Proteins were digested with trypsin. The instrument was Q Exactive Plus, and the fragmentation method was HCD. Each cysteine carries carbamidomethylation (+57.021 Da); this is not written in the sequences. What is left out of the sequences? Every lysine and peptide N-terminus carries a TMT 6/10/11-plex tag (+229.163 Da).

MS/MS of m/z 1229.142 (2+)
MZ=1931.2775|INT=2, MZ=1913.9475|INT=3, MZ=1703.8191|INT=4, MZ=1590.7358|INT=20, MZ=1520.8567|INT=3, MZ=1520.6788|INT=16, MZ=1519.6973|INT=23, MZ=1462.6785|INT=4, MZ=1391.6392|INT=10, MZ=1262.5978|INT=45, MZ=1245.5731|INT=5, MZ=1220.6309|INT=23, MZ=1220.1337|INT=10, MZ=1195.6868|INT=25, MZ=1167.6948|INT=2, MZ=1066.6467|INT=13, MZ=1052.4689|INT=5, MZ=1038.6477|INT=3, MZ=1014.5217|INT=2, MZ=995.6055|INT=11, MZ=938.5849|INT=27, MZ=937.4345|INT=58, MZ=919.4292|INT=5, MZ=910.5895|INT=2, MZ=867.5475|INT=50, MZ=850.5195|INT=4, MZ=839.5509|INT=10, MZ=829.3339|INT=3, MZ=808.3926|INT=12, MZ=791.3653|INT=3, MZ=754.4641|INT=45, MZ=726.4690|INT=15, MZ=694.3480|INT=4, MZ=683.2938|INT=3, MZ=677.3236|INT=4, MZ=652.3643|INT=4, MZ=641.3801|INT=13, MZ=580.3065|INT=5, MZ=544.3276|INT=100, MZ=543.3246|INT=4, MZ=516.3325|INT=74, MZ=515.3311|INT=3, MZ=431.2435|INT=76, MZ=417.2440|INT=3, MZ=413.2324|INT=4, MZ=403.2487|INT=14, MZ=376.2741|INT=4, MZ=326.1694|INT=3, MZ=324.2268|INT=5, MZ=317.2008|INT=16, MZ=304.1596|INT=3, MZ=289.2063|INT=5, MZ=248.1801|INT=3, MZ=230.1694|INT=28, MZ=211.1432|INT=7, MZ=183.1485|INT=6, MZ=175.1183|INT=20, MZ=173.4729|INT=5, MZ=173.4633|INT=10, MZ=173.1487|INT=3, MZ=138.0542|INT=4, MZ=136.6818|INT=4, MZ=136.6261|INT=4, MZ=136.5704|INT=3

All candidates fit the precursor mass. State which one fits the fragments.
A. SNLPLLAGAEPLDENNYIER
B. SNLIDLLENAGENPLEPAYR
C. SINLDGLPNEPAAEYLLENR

(A)
Matched b and y ions: 26 for A, 5 for B and 5 for C.

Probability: 99%
Marked peaks: y1+ 175.1183; internal-LP-CO 183.1485; internal-LP 211.1432; whole tag 230.1694; a1+ 289.2063; y2+ 304.1596; b1+ 317.2008; internal-LPL 324.2268; internal-PLD 326.1694; a2+ 403.2487; b2-H2O+ 413.2324; y3+ 417.2440; b2+ 431.2435; a3+ 516.3325; b3+ 544.3276; y4+ 580.3065; b4+ 641.3801; y5-NH3+ 677.3236; internal-PLDENN 683.2938; y5+ 694.3480; a5+ 726.4690; b5+ 754.4641; y6-NH3+ 791.3653; y6+ 808.3926; a6+ 839.5509; b6-NH3+ 850.5195; b6+ 867.5475; a7+ 910.5895; y7-H2O+ 919.4292; y7+ 937.4345; b7+ 938.5849; b8+ 995.6055; a9+ 1038.6477; y8+ 1052.4689; b9+ 1066.6467; a10+ 1167.6948; b10+ 1195.6868; prec-H2O++ 1220.1337; prec-NH3++ 1220.6309; y10-NH3+ 1245.5731; y10+ 1262.5978; y11+ 1391.6392; y12+ 1462.6785; y13+ 1519.6973; b13+ 1520.8567; y14+ 1590.7358; y15+ 1703.8191; y17+ 1913.9475